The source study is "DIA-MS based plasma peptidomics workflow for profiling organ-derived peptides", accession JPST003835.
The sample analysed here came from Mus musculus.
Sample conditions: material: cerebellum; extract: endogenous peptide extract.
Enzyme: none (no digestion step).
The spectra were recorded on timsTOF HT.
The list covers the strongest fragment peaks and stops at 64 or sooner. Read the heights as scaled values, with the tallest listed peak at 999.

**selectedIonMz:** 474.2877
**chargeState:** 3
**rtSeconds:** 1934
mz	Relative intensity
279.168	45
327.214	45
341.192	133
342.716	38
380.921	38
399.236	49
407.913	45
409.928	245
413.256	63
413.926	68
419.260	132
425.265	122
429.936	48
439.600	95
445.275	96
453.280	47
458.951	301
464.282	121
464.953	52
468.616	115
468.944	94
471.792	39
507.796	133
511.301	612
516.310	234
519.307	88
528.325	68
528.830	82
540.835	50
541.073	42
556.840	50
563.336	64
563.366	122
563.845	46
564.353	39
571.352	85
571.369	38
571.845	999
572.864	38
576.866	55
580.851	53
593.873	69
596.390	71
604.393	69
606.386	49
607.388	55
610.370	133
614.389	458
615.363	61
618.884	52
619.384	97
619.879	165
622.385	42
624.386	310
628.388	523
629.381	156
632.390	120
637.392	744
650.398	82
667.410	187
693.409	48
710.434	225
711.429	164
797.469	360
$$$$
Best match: SPRLGLSFRKLF (99%)
PTMs: none
Elemental formula: C67H109N19O15
Theoretical neutral mass: 1419.8351 Da
Intensity explained: 52%
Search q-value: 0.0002
Taxon: Mus musculus
Observed mass: 1419.841 Da
Peak annotations: 279.17: y2, 327.21: internal-RLG, 341.19: b3, 399.24: y6^2+, 445.28: y11^3+, 468.62: parent-17^3+, 507.80: b9^2+, 511.30: b5, 519.31: internal-SFRK, 540.84: y9^2+, 563.34: b10-17^2+, 563.37: y4, 571.85: b10^2+, 596.39: a6, 610.37: y10-17^2+, 618.88: y10^2+, 619.38: b11-18^2+, 619.88: b11-17^2+, 624.39: b6, 628.39: b11^2+, 667.41: y11^2+, 693.41: b7-18, 710.43: y5, 797.47: y6